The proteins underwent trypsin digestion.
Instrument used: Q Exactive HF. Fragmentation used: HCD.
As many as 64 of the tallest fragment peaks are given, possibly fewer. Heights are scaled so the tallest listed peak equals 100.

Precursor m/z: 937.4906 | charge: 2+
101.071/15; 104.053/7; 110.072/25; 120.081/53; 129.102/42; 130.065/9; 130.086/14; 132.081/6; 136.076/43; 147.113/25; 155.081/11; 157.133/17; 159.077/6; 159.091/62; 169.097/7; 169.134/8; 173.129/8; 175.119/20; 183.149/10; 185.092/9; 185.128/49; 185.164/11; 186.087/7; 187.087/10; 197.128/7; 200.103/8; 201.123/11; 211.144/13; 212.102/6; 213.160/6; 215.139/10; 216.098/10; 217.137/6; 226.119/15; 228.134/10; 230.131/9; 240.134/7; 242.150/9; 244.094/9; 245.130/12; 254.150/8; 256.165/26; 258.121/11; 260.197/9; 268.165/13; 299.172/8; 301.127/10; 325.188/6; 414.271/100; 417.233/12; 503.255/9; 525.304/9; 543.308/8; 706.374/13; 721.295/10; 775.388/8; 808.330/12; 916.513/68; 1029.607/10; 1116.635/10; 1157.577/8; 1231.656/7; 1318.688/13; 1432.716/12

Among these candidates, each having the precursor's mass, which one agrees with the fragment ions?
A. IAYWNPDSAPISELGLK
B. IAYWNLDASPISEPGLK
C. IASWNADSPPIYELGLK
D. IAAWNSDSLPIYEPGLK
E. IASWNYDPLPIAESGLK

D
Matching b and y ions: 3 for A, 5 for B, 6 for C, 11 for D and 4 for E.

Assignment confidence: 0.99
Peak annotations: y1-H2O at 129.102, y1-NH3 at 130.086, Imm-Y at 136.076, y1 at 147.113, int PG at 155.081, a2 at 157.133, Imm-W at 159.091, int SL-CO at 173.129, int LP-CO at 183.149, b2 at 185.128, int SL at 201.123, int LP at 211.144, b3 at 256.165, int AW at 258.121, y2 at 260.197, int PGL at 268.165, int WN at 301.127, y4 at 414.271, y5-H2O at 525.304, y5 at 543.308, y6 at 706.374, y8 at 916.513, y10 at 1116.635, y11 at 1231.656, y12 at 1318.688